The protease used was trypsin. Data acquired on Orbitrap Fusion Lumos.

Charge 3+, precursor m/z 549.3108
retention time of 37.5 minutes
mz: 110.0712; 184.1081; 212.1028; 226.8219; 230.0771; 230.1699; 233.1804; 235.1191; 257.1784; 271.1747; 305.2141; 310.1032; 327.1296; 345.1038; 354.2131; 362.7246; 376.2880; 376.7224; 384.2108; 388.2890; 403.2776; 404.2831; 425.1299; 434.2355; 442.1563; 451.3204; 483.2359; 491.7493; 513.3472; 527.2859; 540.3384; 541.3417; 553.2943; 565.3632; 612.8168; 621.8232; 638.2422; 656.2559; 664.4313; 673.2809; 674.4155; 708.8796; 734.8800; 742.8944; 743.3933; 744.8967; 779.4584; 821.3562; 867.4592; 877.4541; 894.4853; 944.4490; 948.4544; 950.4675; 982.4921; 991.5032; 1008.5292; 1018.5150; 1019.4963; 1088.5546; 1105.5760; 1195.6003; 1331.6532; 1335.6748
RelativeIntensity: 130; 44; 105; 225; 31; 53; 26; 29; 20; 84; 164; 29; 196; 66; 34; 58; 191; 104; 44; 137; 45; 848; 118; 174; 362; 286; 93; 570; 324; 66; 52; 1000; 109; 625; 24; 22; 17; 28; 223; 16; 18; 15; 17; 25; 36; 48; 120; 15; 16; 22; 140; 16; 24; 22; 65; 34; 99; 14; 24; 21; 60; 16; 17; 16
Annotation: 110.0712 [H immonium], 184.1081 [int PN-CO], 212.1028 [int PN], 230.0771 [int ND], 235.1191 [int HP], 271.1747 [b2 2+], 305.2141 [cleaved tag], 327.1296 [int PND], 345.1038 [int NDD], 376.2880 [a1], 376.7224 [b4 2+], 404.2831 [b1], 434.2355 [b5 2+], 442.1563 [int PNDD], 451.3204 [y1], 483.2359 [b6-NH3 2+], 491.7493 [b6 2+], 513.3472 [a2], 541.3417 [b2], 553.2943 [y7 2+], 565.3632 [y2], 612.8168 [y8-H2O 2+], 621.8232 [y8 2+], 664.4313 [y3], 779.4584 [y4], 867.4592 [b5], 877.4541 [y5-NH3], 894.4853 [y5], 982.4921 [b6], 991.5032 [y6-NH3], 1008.5292 [y6], 1088.5546 [y7-NH3], 1105.5760 [y7], 1195.6003 [b8]
Plausible peptides:
1) (tmtpro)-VHPNDDVNK(tmtpro) [high]
Calculated mass: 1644.9081 Da
Precursor mass error: +1.5 ppm
Intensity explained: 83%
Backbone bonds with an ion: 8 of 8
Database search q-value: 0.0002
Protein match: Fumarate hydratase class II (fumC, Q6MNE0)
Protein's organism: Bdellovibrio bacteriovorus
Measured neutral mass: 1644.911 Da
Order taken from the database: none